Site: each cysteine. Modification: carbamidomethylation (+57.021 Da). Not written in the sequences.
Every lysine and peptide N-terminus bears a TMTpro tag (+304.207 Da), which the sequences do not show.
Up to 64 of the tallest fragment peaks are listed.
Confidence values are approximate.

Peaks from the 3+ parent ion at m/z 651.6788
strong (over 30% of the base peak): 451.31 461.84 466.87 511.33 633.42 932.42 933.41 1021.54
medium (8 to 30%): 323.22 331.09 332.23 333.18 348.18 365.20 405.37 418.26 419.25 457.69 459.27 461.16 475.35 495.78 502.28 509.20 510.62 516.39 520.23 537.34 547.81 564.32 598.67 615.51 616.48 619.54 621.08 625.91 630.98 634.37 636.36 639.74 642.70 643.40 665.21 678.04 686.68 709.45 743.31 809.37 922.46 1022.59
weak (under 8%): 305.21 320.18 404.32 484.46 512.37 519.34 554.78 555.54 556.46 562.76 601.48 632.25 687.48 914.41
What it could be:
1. GCSSLLVPGLTCTQR (firm)
Elemental formula: C75[13C]7H142N22[15N]2O26S2 | Monoisotopic mass: 1952.0144 Da | Bond coverage: 8 of 14 | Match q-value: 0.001 | Source protein: Ribonuclease P protein subunit p21 (RPP21, Q9H633) | Position in protein: 64-78 | Taxon: Homo sapiens | Stretches of unproven order: G1-S3, S4-L5, G9-L10, T13-R15
Matched peaks:
305.21: b3 2+
333.18: y5 2+
404.32: y3
418.26: y7 2+
461.84: b6 2+
466.87: y8 2+
502.28: b7-H2O 2+
511.33: b7 2+
516.39: y9 2+
564.32: y4
665.21: y5
809.37: b5
914.41: y8-H2O
922.46: b6
932.42: y8
933.41: y8 isotope
1021.54: b7
1022.59: b7 isotope

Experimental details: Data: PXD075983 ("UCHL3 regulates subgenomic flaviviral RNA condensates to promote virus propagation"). The sample derives from Homo sapiens. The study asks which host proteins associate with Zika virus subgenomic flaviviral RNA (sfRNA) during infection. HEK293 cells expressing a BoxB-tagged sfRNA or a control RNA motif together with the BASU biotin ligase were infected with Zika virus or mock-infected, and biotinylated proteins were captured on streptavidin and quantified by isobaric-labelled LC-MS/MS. Enzyme used for proteolysis: trypsin. Instrument = Q Exactive HF; fragmentation = CID. Fragment m/z values are accurate only to about 0.5.